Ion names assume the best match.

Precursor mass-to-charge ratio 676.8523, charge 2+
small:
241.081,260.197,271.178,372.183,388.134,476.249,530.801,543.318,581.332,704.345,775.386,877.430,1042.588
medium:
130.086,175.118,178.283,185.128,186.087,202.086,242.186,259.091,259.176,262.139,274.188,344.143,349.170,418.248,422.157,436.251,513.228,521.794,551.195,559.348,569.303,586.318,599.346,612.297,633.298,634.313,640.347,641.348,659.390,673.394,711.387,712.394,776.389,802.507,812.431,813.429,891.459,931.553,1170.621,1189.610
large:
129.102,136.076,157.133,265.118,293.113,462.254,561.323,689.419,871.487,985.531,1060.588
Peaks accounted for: 262.139 = y_2 +DK, 349.170 = y_3 +S, 462.254 = y_4 +L, 561.323 = y_5 +V, 689.419 = y_6 +K, 802.507 = y_7 +I, 931.553 = y_8 +E, 1060.588 = y_9 +E, 530.801 = y_9^2, 1189.610 = y_10 +E, 293.113 = b_2 +YE, 422.157 = b_3 +E, 551.195 = b_4 +E, 891.459 = b_7 +IKV, 129.102 = y_1-18, 130.086 = y_1-17, 543.318 = y_5-18, 1042.588 = y_9-18, 521.794 = y_9-18^2, 586.318 = y_10-18^2, 265.118 = a_2, 241.081 = internal EE-18, 242.186 = internal IK, 259.091 = internal EE, 388.134 = internal EEE, 136.076 = immonium Y
Assignment: YEEEIKVLSDK, 0.99
Mods: none; Molecular formula: C60H97N13O22; Monoisotopic mass: 1351.6871 Da; Precursor mass error: +2.2 ppm; Explained intensity: 54%; Species: Mus musculus; Order taken from the database: D10-K11

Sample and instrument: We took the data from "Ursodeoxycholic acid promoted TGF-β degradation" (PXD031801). The sample originates from Mus musculus. The protease used was trypsin. Recorded with HCD fragmentation (instrument: Orbitrap Fusion Lumos).